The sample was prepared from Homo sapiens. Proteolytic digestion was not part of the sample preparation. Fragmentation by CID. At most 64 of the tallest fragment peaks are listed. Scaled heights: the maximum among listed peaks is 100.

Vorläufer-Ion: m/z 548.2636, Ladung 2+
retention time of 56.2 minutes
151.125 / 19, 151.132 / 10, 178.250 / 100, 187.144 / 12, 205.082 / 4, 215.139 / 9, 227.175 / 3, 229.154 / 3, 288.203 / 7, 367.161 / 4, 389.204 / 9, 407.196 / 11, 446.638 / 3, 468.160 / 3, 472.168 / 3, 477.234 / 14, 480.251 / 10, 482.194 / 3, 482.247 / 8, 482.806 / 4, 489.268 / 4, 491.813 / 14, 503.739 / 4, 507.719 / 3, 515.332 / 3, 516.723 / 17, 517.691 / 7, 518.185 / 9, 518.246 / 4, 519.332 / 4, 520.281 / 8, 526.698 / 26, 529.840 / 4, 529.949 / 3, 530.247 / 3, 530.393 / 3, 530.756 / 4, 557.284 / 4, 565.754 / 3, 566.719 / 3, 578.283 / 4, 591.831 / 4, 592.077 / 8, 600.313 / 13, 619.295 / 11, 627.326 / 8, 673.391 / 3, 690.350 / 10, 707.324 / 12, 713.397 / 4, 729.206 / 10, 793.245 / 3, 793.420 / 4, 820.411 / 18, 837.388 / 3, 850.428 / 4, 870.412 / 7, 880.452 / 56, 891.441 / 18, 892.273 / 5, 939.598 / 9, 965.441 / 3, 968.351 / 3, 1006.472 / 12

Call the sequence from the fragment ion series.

The precursor ion (m/z 548.2636, charge 2+) has a neutral mass of 1094.513 Da.

From a start of water plus a proton (19.018), the y ions read from the C-terminal end:
y(n) 205.082: +186.064 = a gap (could be W, or A + D, or E + G, in either order)
y(n) 389.204: +184.122 = a gap (could be A + L/I, in either order)
y(n) 518.246: +129.042 = E
y(n) 619.295: +101.049 = T
Going from the last y ion to the whole peptide (MH+): 476.22 = a gap, left open

From a start of one proton (1.007), the b ions read from the N-terminal end:
b(n) 477.234: +476.227 = a gap, left open
b(n) 578.283: +101.049 = T
b(n) 707.324: +129.041 = E
b(n) 820.411: +113.087 = L/I
b(n) 891.441: +71.030 = A
b(n) 1006.472: +115.031 = D
From: last b ion; to: whole peptide (MH+ - H2O); difference: 71.04 = A

Combined: (476.227 Da)TELADA. These steps give only the mass of each gap. L stands for leucine or isoleucine, which have the same mass.

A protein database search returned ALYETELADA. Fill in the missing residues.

476.227: ALYE, 476.227 by calculation
Calculated mass 1094.513 Da; observed 1094.513 Da.

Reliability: near certain
What each peak is:
mz,ion
205.082,y(2)
389.204,y(4)
477.234,b(4)
518.246,y(5)
578.283,b(5)
619.295,y(6)
707.324,b(6)
820.411,b(7)
891.441,b(8)
1006.472,b(9)